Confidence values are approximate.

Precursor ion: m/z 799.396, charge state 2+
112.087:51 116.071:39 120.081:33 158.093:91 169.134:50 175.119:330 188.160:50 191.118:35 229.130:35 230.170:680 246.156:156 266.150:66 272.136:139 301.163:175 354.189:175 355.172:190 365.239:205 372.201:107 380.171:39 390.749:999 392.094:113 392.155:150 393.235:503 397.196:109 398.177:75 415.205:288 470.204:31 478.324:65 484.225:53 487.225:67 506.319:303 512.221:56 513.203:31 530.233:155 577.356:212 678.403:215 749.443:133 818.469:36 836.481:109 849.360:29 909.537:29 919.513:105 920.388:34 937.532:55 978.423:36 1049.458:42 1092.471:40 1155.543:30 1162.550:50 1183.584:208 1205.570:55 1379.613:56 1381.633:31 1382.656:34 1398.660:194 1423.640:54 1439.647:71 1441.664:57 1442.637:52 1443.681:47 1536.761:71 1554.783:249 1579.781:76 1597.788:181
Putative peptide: [+229.1629]-YLATASTM[+15.9949]DH[+15.9949]AR
Est. probability: 75%
Alternatives: another sequence or form [25%]
Precursor neutral mass: 1596.777 Da
Annotated peaks:
112.087 51 imm(R-NH3)
116.071 39 unknown
120.081 33 unknown
158.093 91 y1-NH3
169.134 50 unknown
175.119 330 y1
188.160 50 unknown
191.118 35 unknown
229.130 35 y2-NH3
230.170 680 intact tag
246.156 156 y2
266.150 66 unknown
272.136 139 unknown
301.163 175 unknown
354.189 175 unknown
355.172 190 unknown
365.239 205 a1
372.201 107 unknown
380.171 39 unknown
390.749 999 unknown
392.094 113 unknown
392.155 150 unknown
393.235 503 b1
397.196 109 unknown
398.177 75 unknown
415.205 288 unknown
470.204 31 unknown
478.324 65 a2
484.225 53 unknown
487.225 67 unknown
506.319 303 b2
512.221 56 unknown
513.203 31 unknown
530.233 155 unknown
577.356 212 b3
678.403 215 b4
749.443 133 b5
818.469 36 b6-H2O
836.481 109 b6
849.360 29 y7
909.537 29 unknown
919.513 105 b7-H2O
920.388 34 y8
937.532 55 b7
978.423 36 unknown
1049.458 42 unknown
1092.471 40 y10
1155.543 30 unknown
1162.550 50 unknown
1183.584 208 unknown
1205.570 55 y11
1379.613 56 unknown
1381.633 31 unknown
1382.656 34 unknown
1398.660 194 unknown
1423.640 54 unknown
1439.647 71 unknown
1441.664 57 unknown
1442.637 52 unknown
1443.681 47 unknown
1536.761 71 unknown
1554.783 249 unknown
1579.781 76 unknown
1597.788 181 p

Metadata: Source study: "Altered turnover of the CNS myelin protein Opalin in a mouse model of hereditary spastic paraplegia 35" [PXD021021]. Sample: Mus musculus. The sample: material: brain myelin; mixed conditions: wild type and FA2H knockout at 6, 13 and 17 months. Protease used: trypsin. Data were collected on LTQ Orbitrap Velos. The peak lists were processed by MaxQuant, which moves fragments of known charge to their 1+ m/z.